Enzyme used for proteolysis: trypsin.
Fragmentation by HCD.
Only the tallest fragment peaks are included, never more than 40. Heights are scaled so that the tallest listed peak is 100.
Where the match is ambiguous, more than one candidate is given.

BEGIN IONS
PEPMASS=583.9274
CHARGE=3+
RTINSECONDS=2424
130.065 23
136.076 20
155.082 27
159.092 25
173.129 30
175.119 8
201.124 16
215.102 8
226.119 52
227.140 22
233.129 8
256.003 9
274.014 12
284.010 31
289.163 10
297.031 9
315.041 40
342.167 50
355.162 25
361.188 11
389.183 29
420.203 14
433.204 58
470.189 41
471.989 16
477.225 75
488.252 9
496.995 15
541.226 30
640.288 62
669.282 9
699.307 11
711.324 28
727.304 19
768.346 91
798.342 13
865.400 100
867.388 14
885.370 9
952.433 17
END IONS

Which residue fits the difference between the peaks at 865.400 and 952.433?
Taking the difference yields 87.033, in agreement with serine (S), residue mass 87.032.

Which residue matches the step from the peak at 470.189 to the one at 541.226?
With a residue mass of 71.037, alanine (A) matches the gap of 71.037.

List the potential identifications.
#1 PQEDAWASPGAYGMGGR, 0.99

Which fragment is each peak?
y1 +R 175.119; y3 +GG 289.163; y4 +M 420.203; y5 +G 477.225; y6 +Y 640.288; y7 +A 711.324; y8 +G 768.346; y9 +P 865.400; y9²⁺ 433.204; y10 +S 952.433; b2 +PQ 226.119; b3 +E 355.162; b4 +D 470.189; b5 +A 541.226; b6 +W 727.304; b7 +A 798.342; b8 +S 885.370; a6 699.307; internal PG 155.082; internal PGAY 389.183; immonium Y 136.076; immonium W 159.092

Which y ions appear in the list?
y1, y3, y4, y5, y6, y7, y8, y9 and y10.